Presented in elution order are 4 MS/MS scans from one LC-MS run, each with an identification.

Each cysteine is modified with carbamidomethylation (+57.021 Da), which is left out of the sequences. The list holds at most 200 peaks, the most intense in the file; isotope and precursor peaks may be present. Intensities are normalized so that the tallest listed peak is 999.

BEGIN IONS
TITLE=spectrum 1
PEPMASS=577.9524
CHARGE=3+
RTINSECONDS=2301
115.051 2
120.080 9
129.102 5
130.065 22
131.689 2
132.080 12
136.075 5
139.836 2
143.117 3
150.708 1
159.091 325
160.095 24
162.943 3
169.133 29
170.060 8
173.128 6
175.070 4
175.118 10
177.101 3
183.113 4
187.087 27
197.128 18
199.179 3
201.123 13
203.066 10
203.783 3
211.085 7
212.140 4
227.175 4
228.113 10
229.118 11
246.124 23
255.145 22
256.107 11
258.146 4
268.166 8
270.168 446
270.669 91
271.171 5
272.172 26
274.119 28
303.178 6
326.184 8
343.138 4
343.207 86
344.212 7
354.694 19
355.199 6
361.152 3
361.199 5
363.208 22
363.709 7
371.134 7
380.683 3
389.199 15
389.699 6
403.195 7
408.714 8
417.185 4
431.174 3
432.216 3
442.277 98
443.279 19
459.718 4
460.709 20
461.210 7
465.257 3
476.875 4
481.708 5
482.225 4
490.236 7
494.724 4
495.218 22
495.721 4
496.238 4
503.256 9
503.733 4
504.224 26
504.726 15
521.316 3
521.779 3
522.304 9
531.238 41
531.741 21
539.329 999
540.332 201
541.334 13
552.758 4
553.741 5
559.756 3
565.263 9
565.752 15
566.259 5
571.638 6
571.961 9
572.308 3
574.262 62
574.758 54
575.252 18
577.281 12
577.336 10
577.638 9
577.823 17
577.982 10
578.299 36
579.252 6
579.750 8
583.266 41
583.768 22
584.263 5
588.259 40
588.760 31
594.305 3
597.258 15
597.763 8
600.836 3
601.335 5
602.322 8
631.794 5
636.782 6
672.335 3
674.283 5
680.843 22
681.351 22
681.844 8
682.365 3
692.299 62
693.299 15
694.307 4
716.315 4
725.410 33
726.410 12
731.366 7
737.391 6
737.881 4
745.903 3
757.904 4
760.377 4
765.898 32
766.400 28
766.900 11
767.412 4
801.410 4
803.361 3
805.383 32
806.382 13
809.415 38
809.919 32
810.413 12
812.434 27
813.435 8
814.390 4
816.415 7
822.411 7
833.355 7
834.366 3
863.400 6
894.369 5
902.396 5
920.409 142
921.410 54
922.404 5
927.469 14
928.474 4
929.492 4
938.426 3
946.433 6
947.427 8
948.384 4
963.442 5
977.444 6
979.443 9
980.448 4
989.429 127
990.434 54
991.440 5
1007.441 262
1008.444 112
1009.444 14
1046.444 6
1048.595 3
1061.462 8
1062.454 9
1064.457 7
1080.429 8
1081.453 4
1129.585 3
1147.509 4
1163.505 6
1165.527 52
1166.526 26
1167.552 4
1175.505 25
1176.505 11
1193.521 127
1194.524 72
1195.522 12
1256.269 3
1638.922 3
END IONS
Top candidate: GFRESDLDSWPVAPR
Estimated confidence: 99%
Mods: none
Share of listed intensity explained: 79%
Order not fixed by the main ion series: G1-R3, S5-D6
Peak identities:
- 539.329: y5+
- 270.168: y5++
- 159.091: imm W
- 1007.441: b9+
- 540.332: y5+ isotope
- 920.409: b8+
- 1193.521: b10+
- 989.429: b9-H2O+
- 1008.444: b9+ isotope
- 442.277: y4+
- 270.669: y5++ isotope
- 343.207: y3+
- 1194.524: b10+ isotope
- 692.299: b6+
- 990.434: b9-H2O+ isotope
- 921.410: b8+ isotope
- 1165.527: a10+
- 588.259: b10-H2O++
- 725.410: y6+
- 805.383: b7+
- 588.760: b10-H2O++ isotope
- 169.133: PV-CO internal
- 274.119: SW internal
- 187.087: b2-H2O+
- 812.434: y7+
- 1166.526: a10+ isotope
- 272.172: y2+
- 504.224: b9++
- 1175.505: b10-H2O+
- 160.095: imm W isotope
- 246.124: SW-CO internal
- 255.145: y2-NH3+
- 495.218: b9-H2O++
- 363.208: y6++
- 460.709: b8++
- 354.694: y6-NH3++
- 443.279: y4+ isotope
- 197.128: PV internal
- 504.726: b9++ isotope
- 693.299: b6+ isotope
- 927.469: y8+
- 1009.444: b9+ 2nd isotope
- 541.334: y5+ 2nd isotope
- 806.382: b7+ isotope
- 201.123: DL-CO internal
- 1195.522: b10+ 2nd isotope
- 726.410: y6+ isotope
- 229.118: DL internal
- 1176.505: b10-H2O+ isotope
- 256.107: SW-H2O internal
- 175.118: y1+
- 203.066: SD internal
- 979.443: a9+
- 120.080: imm F
- 522.304: y5-NH3+
- 813.435: y7+ isotope
- 326.184: y3-NH3+
- 268.166: PVA internal
- 344.212: y3+ isotope
- 363.709: y6++ isotope
- 403.195: b7++
- 461.210: b8++ isotope
- 490.236: b4+
- 355.199: y6-NH3++ isotope
- 636.782: b11-H2O++
- 902.396: b8-H2O+
- 991.440: b9-H2O+ 2nd isotope
- 271.171: y5++ 2nd isotope
- 361.199: b3+
- 674.283: b6-H2O+
- 928.474: y8+ isotope
- 175.070: SD-CO internal
- 495.721: b9-H2O++ isotope
- 694.307: b6+ 2nd isotope
- 980.448: a9+ isotope
- 431.174: SDLD internal
- 177.101: a2+

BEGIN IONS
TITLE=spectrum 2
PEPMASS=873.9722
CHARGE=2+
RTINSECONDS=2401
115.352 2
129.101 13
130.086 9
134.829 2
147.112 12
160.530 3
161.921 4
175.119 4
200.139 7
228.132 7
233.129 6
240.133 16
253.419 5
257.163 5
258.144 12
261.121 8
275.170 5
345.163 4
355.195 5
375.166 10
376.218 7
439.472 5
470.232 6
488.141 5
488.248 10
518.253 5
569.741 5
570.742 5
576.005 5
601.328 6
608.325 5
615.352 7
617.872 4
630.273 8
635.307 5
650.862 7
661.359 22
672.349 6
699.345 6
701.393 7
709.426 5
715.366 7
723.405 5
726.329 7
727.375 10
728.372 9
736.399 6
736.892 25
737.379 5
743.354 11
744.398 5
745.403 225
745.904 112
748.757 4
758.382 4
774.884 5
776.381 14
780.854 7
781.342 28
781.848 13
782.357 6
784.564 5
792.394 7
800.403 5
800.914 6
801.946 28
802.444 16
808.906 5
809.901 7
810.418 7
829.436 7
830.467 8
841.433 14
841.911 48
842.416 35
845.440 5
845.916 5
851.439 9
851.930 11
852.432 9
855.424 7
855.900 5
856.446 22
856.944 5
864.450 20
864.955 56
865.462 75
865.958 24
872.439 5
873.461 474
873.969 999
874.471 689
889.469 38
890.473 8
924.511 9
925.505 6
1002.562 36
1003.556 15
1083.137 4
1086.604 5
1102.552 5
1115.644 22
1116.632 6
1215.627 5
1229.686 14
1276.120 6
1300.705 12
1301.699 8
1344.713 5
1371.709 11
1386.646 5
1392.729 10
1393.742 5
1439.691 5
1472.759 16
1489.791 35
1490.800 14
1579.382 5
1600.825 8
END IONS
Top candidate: GSLPYNLILDRETQK
Estimated confidence: 99%
Mods: none
Share of listed intensity explained: 72%
Order not fixed by the main ion series: G1-S2, R11-E12
Peak identities:
- 873.969: prec++
- 874.471: prec++ isotope
- 745.403: y12++
- 745.904: y12++ isotope
- 865.462: prec-NH3++
- 864.955: prec-H2O++
- 889.469: y7+
- 1002.562: y8+
- 1489.791: y12+
- 801.946: y13++
- 736.892: b13++
- 865.958: prec-NH3++ isotope
- 661.359: y5+
- 1115.644: y9+
- 802.444: y13++ isotope
- 240.133: b3-H2O+
- 1472.759: b13+
- 1490.800: y12+ isotope
- 1229.686: y10+
- 841.433: b8-NH3+
- 776.381: y6+
- 129.101: y1-H2O+
- 147.112: y1+
- 258.144: b3+
- 1371.709: b12+
- 1392.729: y11+
- 488.248: LPYN internal
- 727.375: b7-H2O+
- 375.166: PYN internal
- 130.086: y1-NH3+
- 890.473: y7+ isotope
- 261.121: PY internal
- 1600.825: b14+
- 228.132: NL internal
- 376.218: y3+
- 615.352: y10++
- 792.394: b14-NH3++
- 200.139: NL-CO internal
- 736.399: y12-H2O++
- 800.914: b14++
- 601.328: PYNLI internal
- 233.129: PY-CO internal
- 275.170: y2+
- 1086.604: b10+
- 355.195: b4+
- 518.253: b5+
- 1393.742: y11+ isotope
- 758.382: y6-H2O+

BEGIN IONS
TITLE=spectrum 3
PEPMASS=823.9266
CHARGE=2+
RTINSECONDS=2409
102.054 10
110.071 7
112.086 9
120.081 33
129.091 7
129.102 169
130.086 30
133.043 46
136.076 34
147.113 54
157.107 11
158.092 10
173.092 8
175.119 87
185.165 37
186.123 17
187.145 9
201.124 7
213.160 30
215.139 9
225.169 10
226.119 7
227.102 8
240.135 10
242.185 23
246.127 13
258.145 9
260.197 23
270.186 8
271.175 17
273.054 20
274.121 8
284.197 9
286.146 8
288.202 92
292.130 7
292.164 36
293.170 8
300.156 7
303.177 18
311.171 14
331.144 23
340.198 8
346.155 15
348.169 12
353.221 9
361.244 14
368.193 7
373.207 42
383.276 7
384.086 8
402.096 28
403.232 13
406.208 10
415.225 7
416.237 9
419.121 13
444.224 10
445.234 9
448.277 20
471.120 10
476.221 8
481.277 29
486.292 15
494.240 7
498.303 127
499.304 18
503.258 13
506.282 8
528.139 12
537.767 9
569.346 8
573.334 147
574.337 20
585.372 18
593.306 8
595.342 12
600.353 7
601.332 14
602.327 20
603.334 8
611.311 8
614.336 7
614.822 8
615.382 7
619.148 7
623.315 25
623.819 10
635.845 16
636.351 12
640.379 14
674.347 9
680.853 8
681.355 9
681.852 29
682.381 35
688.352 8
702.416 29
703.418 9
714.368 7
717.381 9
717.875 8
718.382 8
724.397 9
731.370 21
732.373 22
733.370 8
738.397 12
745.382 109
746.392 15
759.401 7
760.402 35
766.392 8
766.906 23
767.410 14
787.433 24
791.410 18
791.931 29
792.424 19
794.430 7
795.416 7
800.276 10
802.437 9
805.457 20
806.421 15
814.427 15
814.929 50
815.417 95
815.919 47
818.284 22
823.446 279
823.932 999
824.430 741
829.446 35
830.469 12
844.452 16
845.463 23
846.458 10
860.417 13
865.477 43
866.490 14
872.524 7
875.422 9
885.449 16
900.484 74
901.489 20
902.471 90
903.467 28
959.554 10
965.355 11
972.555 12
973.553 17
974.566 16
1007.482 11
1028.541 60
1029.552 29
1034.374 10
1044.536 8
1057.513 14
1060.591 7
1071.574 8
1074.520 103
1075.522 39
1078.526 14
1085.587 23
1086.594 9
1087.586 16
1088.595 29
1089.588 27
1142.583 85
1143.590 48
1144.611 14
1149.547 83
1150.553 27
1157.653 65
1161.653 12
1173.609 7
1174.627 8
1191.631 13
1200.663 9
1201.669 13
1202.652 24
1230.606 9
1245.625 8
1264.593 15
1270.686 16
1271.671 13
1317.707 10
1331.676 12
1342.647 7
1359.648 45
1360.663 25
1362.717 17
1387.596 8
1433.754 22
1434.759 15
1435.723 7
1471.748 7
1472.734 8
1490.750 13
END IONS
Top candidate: RLLDAAFDGDVGEIR
Estimated confidence: 99%
Mods: none
Share of listed intensity explained: 52%
Order not fixed by the main ion series: V11-G12
Peak identities:
- 823.932: prec++
- 824.430: prec++ isotope
- 573.334: y5+
- 498.303: b4+
- 745.382: y7+
- 1074.520: b10+
- 815.417: prec-NH3++
- 288.202: y2+
- 902.471: b8+
- 175.119: y1+
- 1149.547: y11+
- 814.929: prec-H2O++
- 815.919: prec-NH3++ isotope
- 1359.648: b13+
- 1075.522: b10+ isotope
- 120.081: imm F
- 481.277: b4-NH3+
- 903.467: b8+ isotope
- 1150.553: y11+ isotope
- 1360.663: b13+ isotope
- 787.433: b7+
- 574.337: y5+ isotope
- 499.304: b4+ isotope
- 271.175: y2-NH3+
- 885.449: b8-NH3+
- 1264.593: y12+
- 746.392: y7+ isotope
- 1078.526: y10+
- 640.379: b6+
- 860.417: y8+
- 1490.750: y14+
- 157.107: y1-H2O+
- 1007.482: y9+
- 102.054: imm E
- 158.092: y1-NH3+
- 112.086: imm R-NH3
- 537.767: b10++
- 1230.606: b12+
- 688.352: y6+
- 1472.734: b14+
- 569.346: b5+
- 1342.647: b13-NH3+
- 300.156: LDA internal
- 383.276: b3+

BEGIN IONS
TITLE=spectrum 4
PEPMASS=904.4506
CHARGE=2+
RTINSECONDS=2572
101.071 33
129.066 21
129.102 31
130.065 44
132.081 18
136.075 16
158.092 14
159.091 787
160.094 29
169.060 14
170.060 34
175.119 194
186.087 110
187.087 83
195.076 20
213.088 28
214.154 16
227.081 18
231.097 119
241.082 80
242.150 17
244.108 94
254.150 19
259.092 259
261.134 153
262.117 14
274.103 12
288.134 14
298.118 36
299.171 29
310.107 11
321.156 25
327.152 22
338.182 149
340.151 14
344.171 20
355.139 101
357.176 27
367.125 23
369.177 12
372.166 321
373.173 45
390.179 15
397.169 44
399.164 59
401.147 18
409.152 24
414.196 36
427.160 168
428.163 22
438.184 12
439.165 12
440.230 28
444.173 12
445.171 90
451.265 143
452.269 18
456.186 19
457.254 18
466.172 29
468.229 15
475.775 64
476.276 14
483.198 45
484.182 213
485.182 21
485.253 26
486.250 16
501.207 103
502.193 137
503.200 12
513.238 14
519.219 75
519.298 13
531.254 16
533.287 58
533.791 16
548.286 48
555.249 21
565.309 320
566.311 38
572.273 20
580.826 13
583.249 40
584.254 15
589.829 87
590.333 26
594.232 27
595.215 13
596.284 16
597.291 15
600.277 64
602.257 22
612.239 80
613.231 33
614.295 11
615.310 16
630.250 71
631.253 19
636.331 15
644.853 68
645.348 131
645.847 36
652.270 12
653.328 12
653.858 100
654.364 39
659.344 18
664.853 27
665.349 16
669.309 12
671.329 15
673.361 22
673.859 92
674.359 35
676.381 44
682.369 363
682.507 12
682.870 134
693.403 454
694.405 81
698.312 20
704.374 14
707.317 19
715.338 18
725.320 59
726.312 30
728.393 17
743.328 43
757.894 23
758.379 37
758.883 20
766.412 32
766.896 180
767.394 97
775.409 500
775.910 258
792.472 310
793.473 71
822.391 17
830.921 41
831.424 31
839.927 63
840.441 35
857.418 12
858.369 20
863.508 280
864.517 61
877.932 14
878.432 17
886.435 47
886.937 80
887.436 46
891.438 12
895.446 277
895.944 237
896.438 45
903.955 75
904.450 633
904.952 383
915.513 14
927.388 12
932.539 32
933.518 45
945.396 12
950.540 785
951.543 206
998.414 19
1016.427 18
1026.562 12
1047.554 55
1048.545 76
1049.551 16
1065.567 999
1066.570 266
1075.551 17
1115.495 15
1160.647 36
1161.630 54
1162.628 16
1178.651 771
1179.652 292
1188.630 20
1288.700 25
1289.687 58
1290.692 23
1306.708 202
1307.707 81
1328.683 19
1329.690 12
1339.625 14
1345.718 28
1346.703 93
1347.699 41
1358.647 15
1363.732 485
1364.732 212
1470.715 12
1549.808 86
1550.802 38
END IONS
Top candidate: EEWGQLDSAVKNLYR
Estimated confidence: 99%
Mods: none
Share of listed intensity explained: 86%
Order not fixed by the main ion series: none
Peak identities:
- 1065.567: y9+
- 159.091: imm W
- 950.540: y8+
- 1178.651: y10+
- 904.450: prec++
- 775.409: y13++
- 1363.732: y12+
- 693.403: y5+
- 904.952: prec++ isotope
- 682.369: y12++
- 372.166: WGQ internal
- 565.309: y4+
- 792.472: y6+
- 1179.652: y10+ isotope
- 863.508: y7+
- 895.446: prec-H2O++
- 1066.570: y9+ isotope
- 259.092: b2+
- 775.910: y13++ isotope
- 895.944: prec-H2O++ isotope
- 484.182: b4-H2O+
- 1364.732: y12+ isotope
- 951.543: y8+ isotope
- 1306.708: y11+
- 175.119: y1+
- 766.896: y13-NH3++
- 427.160: b3-H2O+
- 338.182: y2+
- 451.265: y3+
- 502.193: b4+
- 682.870: y12++ isotope
- 645.348: y11-NH3++
- 231.097: a2+
- 186.087: GQ internal
- 501.207: EWGQ internal
- 653.858: y11++
- 767.394: y13-NH3++ isotope
- 244.108: WG internal
- 1346.703: y12-NH3+
- 673.859: y12-NH3++
- 445.171: b3+
- 589.829: y10++
- 1549.808: y13+
- 1307.707: y11+ isotope
- 694.405: y5+ isotope
- 612.239: b5-H2O+
- 241.082: b2-H2O+
- 1048.545: y9-NH3+
- 793.473: y6+ isotope
- 630.250: b5+
- 644.853: y11-H2O++
- 475.775: y8++
- 839.927: y14++
- 864.517: y7+ isotope
- 725.320: b6-H2O+
- 1289.687: y11-NH3+
- 533.287: y9++
- 1047.554: y9-H2O+
- 1161.630: y10-NH3+
- 548.286: y4-NH3+
- 933.518: y8-NH3+
- 896.438: prec-H2O++ 2nd isotope
- 373.173: DSAV internal
- 676.381: y5-NH3+
- 743.328: b6+
- 1347.699: y12-NH3+ isotope
- 830.921: y14-H2O++
- 654.364: y11++ isotope
- 1550.802: y13+ isotope
- 566.311: y4+ isotope
- 1160.647: y10-H2O+
- 414.196: GQLD internal
- 645.847: y11-NH3++ isotope
- 674.359: y12-NH3++ isotope
- 101.071: imm Q
- 831.424: y14-H2O++ isotope
- 726.312: b6-NH3+
- 160.094: imm W isotope
- 299.171: GQL internal
- 1345.718: y12-H2O+
- 357.176: QLD internal
- 485.253: WGQL internal
- 590.333: y10++ isotope
- 321.156: y2-NH3+
- 1288.700: y11-H2O+
- 1290.692: y11-NH3+ isotope
- 428.163: b3-H2O+ isotope
- 673.361: y12-H2O++
- 602.257: a5+
- 485.182: b4-H2O+ isotope
- 858.369: b7+
- 631.253: b5+ isotope
- 998.414: b9-H2O+
- 1016.427: b9+
- 452.269: y3+ isotope
- 715.338: a6+
- 242.150: QL internal
- 214.154: QL-CO internal
- 533.791: y9++ isotope
- 1162.628: y10-NH3+ isotope
- 1049.551: y9-NH3+ isotope
- 136.075: imm Y
- 1115.495: b10+
- 158.092: y1-NH3+
- 476.276: y8++ isotope
- 1339.625: b12-H2O+
- 580.826: y10-H2O++
- 274.103: DSA internal
- 945.396: b8+
- 503.200: b4+ isotope
- 927.388: b8-H2O+
- 1470.715: b13+

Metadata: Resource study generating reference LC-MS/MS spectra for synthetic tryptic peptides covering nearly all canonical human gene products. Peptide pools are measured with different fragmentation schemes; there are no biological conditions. Sample details: run type: standard. Fragmentation technique: HCD. Source: synthetic peptides.